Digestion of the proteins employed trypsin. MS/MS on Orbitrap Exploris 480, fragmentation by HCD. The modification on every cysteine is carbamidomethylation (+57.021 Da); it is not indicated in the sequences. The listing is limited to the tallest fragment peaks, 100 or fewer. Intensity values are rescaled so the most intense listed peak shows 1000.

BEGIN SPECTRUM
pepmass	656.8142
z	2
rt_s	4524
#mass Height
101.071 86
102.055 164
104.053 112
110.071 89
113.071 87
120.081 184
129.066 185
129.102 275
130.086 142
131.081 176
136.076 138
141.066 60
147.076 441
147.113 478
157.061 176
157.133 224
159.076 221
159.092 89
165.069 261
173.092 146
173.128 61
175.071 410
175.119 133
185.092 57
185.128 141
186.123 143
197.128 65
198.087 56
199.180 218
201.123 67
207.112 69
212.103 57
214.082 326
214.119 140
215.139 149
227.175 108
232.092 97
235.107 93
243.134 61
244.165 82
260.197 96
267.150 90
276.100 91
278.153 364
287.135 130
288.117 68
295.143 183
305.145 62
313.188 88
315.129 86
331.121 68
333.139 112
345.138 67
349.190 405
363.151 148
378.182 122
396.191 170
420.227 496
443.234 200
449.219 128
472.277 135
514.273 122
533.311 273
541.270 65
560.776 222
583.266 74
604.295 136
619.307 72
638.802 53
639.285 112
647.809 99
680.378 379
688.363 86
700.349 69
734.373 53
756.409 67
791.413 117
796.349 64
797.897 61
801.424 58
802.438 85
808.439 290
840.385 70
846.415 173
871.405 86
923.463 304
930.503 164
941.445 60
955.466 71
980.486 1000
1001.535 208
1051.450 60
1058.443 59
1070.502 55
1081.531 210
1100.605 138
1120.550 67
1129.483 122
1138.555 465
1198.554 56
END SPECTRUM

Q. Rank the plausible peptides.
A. SSGTGDQFLAAMK (prob. 0.99)

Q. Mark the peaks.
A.
- 101.071: imm Q
- 104.053: imm M
- 120.081: imm F
- 129.102: y1-H2O
- 130.086: y1-NH3
- 131.081: int GT-CO
- 141.066: int GT-H2O
- 147.076: a2
- 147.113: y1
- 157.061: b2-H2O
- 157.133: int LA-CO
- 159.076: int GT
- 175.071: b2
- 185.128: int LA
- 214.082: b3-H2O
- 232.092: b3
- 278.153: y2
- 305.145: a4
- 315.129: b4-H2O
- 331.121: int GTGD
- 333.139: b4
- 349.190: y3
- 420.227: y4
- 533.311: y5
- 541.270: y10++
- 560.776: y11-H2O++
- 604.295: y12-H2O++
- 647.809: precursor-H2O++
- 680.378: y6
- 791.413: y7-NH3
- 808.439: y7
- 923.463: y8
- 980.486: y9
- 1081.531: y10
- 1120.550: y11-H2O
- 1138.555: y11
Probably mixed in: ILTTGFHNEGPTWAPNGR, charge 3, m/z 656.66; its peaks: y1 175.119, b2 227.175, y4 443.234, y5 514.273, y6 700.349, y9 955.466, y11 1198.554